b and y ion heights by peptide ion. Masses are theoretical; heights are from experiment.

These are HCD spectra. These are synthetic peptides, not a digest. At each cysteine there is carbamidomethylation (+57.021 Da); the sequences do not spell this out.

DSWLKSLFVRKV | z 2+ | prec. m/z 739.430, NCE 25
118.086 4 (y1)
246.181 20 (y2)
389.146 65 (b3)
402.282 17 (y3)
488.819 18 (y8^2)
501.351 15 (y4)
502.230 35 (b4)
545.361 20 (y9^2)
616.843 22 (b10^2)
630.325 5 (b5)
638.400 37 (y10^2)
648.419 32 (y5)
680.890 86 (b11^2)
681.916 88 (y11^2)
717.357 15 (b6)
761.503 25 (y6)
830.441 5 (b7)
848.535 100 (y7)
976.630 62 (y8)
1076.578 6 (b9)
1089.714 17 (y9)
1232.679 11 (b10)

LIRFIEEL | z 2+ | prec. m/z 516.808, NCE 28
132.102 49 (y1)
227.175 5 (b2)
261.145 6 (y2)
322.218 2 (b5^2)
383.277 9 (b3)
386.739 9 (b6^2)
390.187 3 (y3)
451.261 7 (b7^2)
530.345 9 (b4)
643.429 41 (b5)
772.472 100 (b6)
806.441 23 (y6)
901.514 92 (b7)
919.525 6 (y7)

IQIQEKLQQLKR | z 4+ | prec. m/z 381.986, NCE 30
175.119 58 (y1)
208.653 10 (y3^2)
242.150 58 (b2)
303.214 38 (y2)
390.903 15 (y9^3)
393.253 45 (y6^2)
416.298 60 (y3)
428.598 38 (y10^3)
457.301 52 (y7^2)
521.822 100 (y8^2)
544.357 83 (y4)
585.851 73 (y9^2)
672.415 80 (y5)
785.499 45 (y6)
913.594 22 (y7)

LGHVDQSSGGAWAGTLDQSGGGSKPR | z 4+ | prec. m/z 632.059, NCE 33
171.113 8 (b2)
175.119 19 (y1)
201.119 11 (y6^3)
272.172 27 (y2)
308.172 16 (b3)
329.685 8 (y7^2)
407.240 8 (b4)
437.230 11 (y9^2)
469.720 8 (b10^2)
494.744 24 (y10^2)
505.239 8 (b11^2)
522.267 14 (b5)
544.320 8 (y5)
551.286 27 (y11^2)
598.278 8 (b12^2)
601.342 11 (y6)
601.810 24 (y12^2)
630.321 100 (y13^2)
633.797 8 (b13^2)
650.326 16 (b6)
658.363 41 (y7)
662.307 8 (b14^2)
665.839 78 (y14^2)
737.358 11 (b7)
745.395 59 (y8)
758.879 24 (y15^2)
822.908 11 (y17^2)
851.419 11 (y18^2)
873.454 30 (y9)
881.411 8 (b9)
938.433 32 (b10)
988.481 46 (y10)
991.454 5 (b21^2)
1009.470 68 (b11)
1101.565 11 (y11)
1259.634 14 (y13)

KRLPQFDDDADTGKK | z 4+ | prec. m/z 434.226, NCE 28
147.113 6 (y1)
217.142 29 (y4^2)
248.174 4 (b4^2)
274.656 11 (y5^2)
275.208 4 (y2)
285.203 2 (b2)
310.174 13 (y6^2)
312.203 2 (b5^2)
332.229 24 (y3)
367.688 3 (y7^2)
385.737 5 (b6^2)
398.287 3 (b3)
425.201 6 (y8^2)
433.277 45 (y4)
443.251 17 (b7^2)
446.205 2 (y12^3)
482.715 8 (y9^2)
500.764 41 (b8^2)
529.930 1 (b14^3)
535.934 7 (y14^3)
548.304 38 (y5)
556.249 11 (y10^2)
558.278 100 (b9^2)
593.796 17 (b10^2)
619.341 7 (y6)
623.399 6 (b5)
651.310 19 (b11^2)
734.368 2 (y7)
849.395 2 (y8)
964.422 2 (y9)

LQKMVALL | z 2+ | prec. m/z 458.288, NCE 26
132.102 68 (y1)
242.150 26 (b2)
245.186 37 (y2)
316.223 4 (y3)
336.199 11 (b6^2)
392.741 18 (b7^2)
401.746 3 (y7^2)
415.292 1 (y4)
501.285 6 (b4)
546.332 2 (y5)
600.354 17 (b5)
671.391 100 (b6)
674.427 56 (y6)
784.475 58 (b7)
802.486 19 (y7)

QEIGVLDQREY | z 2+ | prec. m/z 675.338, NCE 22
182.081 5 (y1)
258.108 38 (b2)
371.193 19 (b3)
412.201 5 (y6^2)
428.214 5 (b4)
467.225 8 (y3)
490.246 5 (y8^2)
527.282 14 (b5)
546.788 16 (y9^2)
584.801 8 (b10^2)
595.283 35 (y4)
640.366 5 (b6)
710.310 54 (y5)
755.393 3 (b7)
823.394 100 (y6)
922.463 14 (y7)
979.484 70 (y8)
1092.568 41 (y9)
1221.611 3 (y10)

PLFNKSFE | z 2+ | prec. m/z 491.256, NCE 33
148.060 31 (y1)
211.144 65 (b2)
295.129 16 (y2)
344.195 4 (b6^2)
358.213 8 (b3)
382.161 2 (y3)
417.729 8 (b7^2)
442.729 2 (y7^2)
472.255 9 (b4)
510.256 21 (y4)
600.350 8 (b5)
624.299 37 (y5)
687.382 9 (b6)
771.367 100 (y6)
834.451 5 (b7)
884.451 45 (y7)

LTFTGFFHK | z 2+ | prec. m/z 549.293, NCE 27
147.113 6 (y1)
215.139 40 (b2)
284.172 9 (y2)
362.207 1 (b3)
368.692 2 (y6^2)
431.240 5 (y3)
442.227 47 (y7^2)
463.255 4 (b4)
492.751 31 (y8^2)
578.309 4 (y4)
635.330 36 (y5)
736.378 52 (y6)
883.446 100 (y7)
951.472 4 (b8)
984.494 26 (y8)

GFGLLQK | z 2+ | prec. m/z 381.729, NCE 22
147.113 4 (y1)
205.097 19 (b2)
262.119 6 (b3)
275.171 4 (y2)
353.218 10 (y6^2)
375.203 2 (b4)
388.255 11 (y3)
501.340 5 (y4)
558.361 100 (y5)